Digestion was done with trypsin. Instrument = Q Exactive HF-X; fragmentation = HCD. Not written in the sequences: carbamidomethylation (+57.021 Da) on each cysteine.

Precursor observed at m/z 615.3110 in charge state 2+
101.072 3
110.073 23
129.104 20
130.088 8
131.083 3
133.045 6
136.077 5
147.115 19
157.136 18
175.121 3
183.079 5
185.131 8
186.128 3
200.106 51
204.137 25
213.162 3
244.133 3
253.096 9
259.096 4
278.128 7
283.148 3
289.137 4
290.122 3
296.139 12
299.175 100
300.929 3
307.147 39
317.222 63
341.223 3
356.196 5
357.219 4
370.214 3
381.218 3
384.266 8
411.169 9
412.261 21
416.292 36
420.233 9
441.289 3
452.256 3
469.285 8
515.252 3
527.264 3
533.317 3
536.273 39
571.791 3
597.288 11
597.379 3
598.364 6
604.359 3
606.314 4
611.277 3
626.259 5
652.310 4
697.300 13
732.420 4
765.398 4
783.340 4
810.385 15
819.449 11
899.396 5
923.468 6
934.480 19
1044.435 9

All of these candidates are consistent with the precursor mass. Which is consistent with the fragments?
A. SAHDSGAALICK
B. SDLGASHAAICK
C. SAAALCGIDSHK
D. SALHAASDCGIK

Answer: A
Per candidate, the matched b and y ions number 16 for A, 6 for B, 3 for C and 4 for D.

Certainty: confident
Peak identities:
- imm. H, 110.073
- y1-H2O, 129.104
- y1-NH3, 130.088
- a2, 131.083
- imm. C(cam), 133.045
- y1, 147.115
- internal-GAA, 200.106
- b3-H2O, 278.128
- y2-H2O, 289.137
- y2-NH3, 290.122
- b3, 296.139
- y2, 307.147
- b4, 411.169
- y3, 420.233
- y10-H2O 2+, 527.264
- y4, 533.317
- y10 2+, 536.273
- y11 2+, 571.791
- y5, 604.359
- b7, 626.259
- b8, 697.300
- y7, 732.420
- b9, 810.385
- y8, 819.449
- b10, 923.468
- y9, 934.480